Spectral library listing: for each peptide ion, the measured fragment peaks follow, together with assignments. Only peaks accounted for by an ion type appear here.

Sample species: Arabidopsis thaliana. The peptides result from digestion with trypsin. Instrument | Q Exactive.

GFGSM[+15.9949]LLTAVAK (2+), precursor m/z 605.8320
(120.082; 1.000) = F immonium,(129.103; 0.302) = y1-H2O+,(130.087; 0.163) = y1-NH3+,(147.114; 0.245) = y1+,(177.103; 0.836) = a2+,(200.141; 0.055) = y2-H2O+,(201.124; 0.093) = y2-NH3+,(205.098; 0.301) = b2+,
(218.151; 0.300) = y2+,(235.076; 0.060) = SM[+15.9949] internal,(261.127; 0.033) = M[+15.9949]L internal,(262.120; 0.052) = b3+,(292.096; 0.055) = GSM[+15.9949] internal,(317.220; 0.126) = y3+,(343.199; 0.036) = TAVA internal,(385.245; 0.048) = LTAV internal,
(388.257; 0.107) = y4+,(489.305; 0.397) = y5+,(494.781; 0.056) = y10-H2O++,(602.392; 0.311) = y6+,(715.473; 0.365) = y7+,(798.508; 0.109) = y8-CH4SO+,(885.544; 0.034) = y9-CH4SO+,(942.573; 0.182) = y10-CH4SO+,
(949.548; 0.033) = y9+,(1006.565; 0.144) = y10+
Match probability: 99%

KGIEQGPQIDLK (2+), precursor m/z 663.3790
(129.103; 1.000) = y1-H2O+,(130.087; 0.389) = y1-NH3+,(147.114; 0.720) = y1+,(186.125; 0.074) = b2+,(242.188; 0.106) = y2-H2O+,(260.198; 0.808) = y2+,(271.214; 0.041) = a3+,(282.183; 0.107) = b3-NH3+,
(283.142; 0.045) = QGP internal,(299.209; 0.123) = b3+,(375.226; 0.232) = y3+,(410.240; 0.047) = b4-H2O+,(428.253; 0.096) = b4+,(454.232; 0.098) = PQID internal,(488.309; 0.100) = y4+,(556.311; 0.100) = b5+,
(613.338; 0.165) = b6+,(654.367; 0.100) = precursor-H2O++,(654.869; 0.123) = precursor-NH3++,(770.450; 0.315) = y7+,(821.430; 0.078) = b8-NH3+,(838.449; 0.266) = b8+,(881.478; 0.156) = y8-NH3+,(898.502; 0.096) = y8+,
(923.538; 0.081) = a9+,(951.528; 0.160) = b9+,(1009.533; 0.076) = y9-H2O+,(1027.546; 0.160) = y9+,(1049.532; 0.109) = b10-NH3+,(1066.559; 0.837) = b10+,(1140.629; 0.078) = y10+,(1151.649; 0.042) = a11+,
(1179.645; 0.139) = b11+,(1197.648; 0.267) = y11+
Match probability: 99%

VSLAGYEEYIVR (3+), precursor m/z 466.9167
(136.077; 1.000) = Y immonium,(157.134; 0.030) = LA-CO internal,(158.093; 0.023) = y1-NH3+,(159.113; 0.076) = a2+,(169.099; 0.016) = b2-H2O+,(173.130; 0.126) = SL-CO internal,(175.120; 0.342) = y1+,(185.130; 0.047) = LA internal,
(185.165; 0.020) = IV-CO internal,(187.109; 0.058) = b2+,(193.099; 0.107) = GY-CO internal,(201.124; 0.083) = SL internal,(213.161; 0.023) = IV internal,(221.093; 0.047) = GY internal,(241.083; 0.055) = EE-H2O internal,(242.150; 0.015) = LAG internal,
(249.161; 0.090) = YI-CO internal,(257.163; 0.102) = y2-NH3+,(259.095; 0.043) = EE internal,(265.118; 0.041) = YE-CO internal,(274.189; 0.397) = y2+,(275.673; 0.019) = y4++,(277.158; 0.027) = YI internal,(282.183; 0.069) = b3-H2O+,
(292.130; 0.054) = AGY internal,(293.113; 0.088) = YE internal,(300.192; 0.024) = b3+,(329.183; 0.064) = SLAG internal,(387.273; 0.483) = y3+,(404.147; 0.021) = YEE-H2O internal,(410.239; 0.043) = b5-H2O+,(422.157; 0.021) = YEE internal,
(428.251; 0.050) = b5+,(550.338; 0.562) = y4+,(661.370; 0.087) = y5-H2O+,(679.382; 0.449) = y5+,(790.410; 0.105) = y6-H2O+,(808.420; 0.133) = y6+,(971.483; 0.020) = y7+,(1028.506; 0.072) = y8+,
(1099.543; 0.049) = y9+
Match probability: 99%

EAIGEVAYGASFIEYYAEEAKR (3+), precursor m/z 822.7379
(120.082; 0.262) = F immonium,(136.077; 0.292) = Y immonium,(143.118; 0.031) = IG-CO internal,(157.135; 0.043) = AI-CO internal,(159.078; 0.038) = AS internal,(171.114; 0.173) = IG internal,(173.093; 0.316) = a2+,(175.120; 0.236) = y1+,
(183.077; 0.200) = b2-H2O+,(185.130; 0.044) = AI internal,(187.072; 0.393) = GE internal,(201.088; 0.689) = b2+,(201.124; 0.033) = EV-CO internal,(207.114; 0.129) = AY-CO internal,(216.099; 0.127) = GAS internal,(229.120; 0.032) = EV internal,
(235.110; 0.113) = AY internal,(282.147; 0.042) = IGE-H2O internal,(286.141; 0.360) = GEV internal,(292.129; 0.206) = AYG internal,(296.162; 0.209) = b3-H2O+,(300.157; 0.400) = IGE internal,(303.208; 0.063) = y2+,(314.173; 0.059) = b3+,
(329.183; 0.039) = EAK internal,(353.184; 0.152) = b4-H2O+,(357.179; 0.200) = GEVA internal,(363.168; 0.061) = AYGA internal,(371.193; 0.052) = b4+,(374.253; 0.122) = y3+,(482.228; 0.166) = b5-H2O+,(500.241; 0.042) = b5+,
(503.295; 0.267) = y4+,(515.255; 0.046) = y8++,(581.292; 0.040) = b6-H2O+,(632.339; 0.055) = y5+,(636.317; 0.056) = y10++,(703.379; 0.480) = y6+,(709.847; 0.041) = y11++,(753.374; 0.118) = y12++,
(817.399; 0.212) = y14++,(866.443; 0.571) = y7+,(898.945; 0.209) = y15++,(934.448; 0.179) = y16++,(934.952; 0.281) = y16++ isotope,(983.989; 0.058) = y17++,(1029.508; 0.681) = y8+,(1077.016; 0.124) = y19++,
(1140.535; 0.065) = y9-H2O+,(1158.548; 1.000) = y9+,(1271.637; 0.543) = y10+,(1418.698; 0.307) = y11+,(1505.728; 0.346) = y12+,(1576.763; 0.109) = y13+,(1633.801; 0.340) = y14+,(1796.844; 0.124) = y15+,
(1867.869; 0.054) = y16+
Match probability: 99%

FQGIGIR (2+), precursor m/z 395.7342
(120.082; 1.000) = F immonium,(143.119; 0.095) = GI-CO internal,(158.093; 0.082) = y1-NH3+,(171.113; 0.057) = GI internal,(175.120; 0.280) = y1+,(186.089; 0.022) = QG internal,(228.135; 0.020) = GIG internal,(259.109; 0.043) = b2-NH3+,
(271.178; 0.013) = y2-NH3+,(276.135; 0.045) = b2+,(288.204; 0.046) = y2+,(328.199; 0.047) = y3-NH3+,(333.158; 0.019) = b3+,(345.227; 0.110) = y3+,(458.308; 0.056) = y4+,(498.304; 0.052) = y5-NH3+,
(515.333; 0.639) = y5+,(626.367; 0.185) = y6-NH3+,(643.394; 0.141) = y6+
Match probability: 99%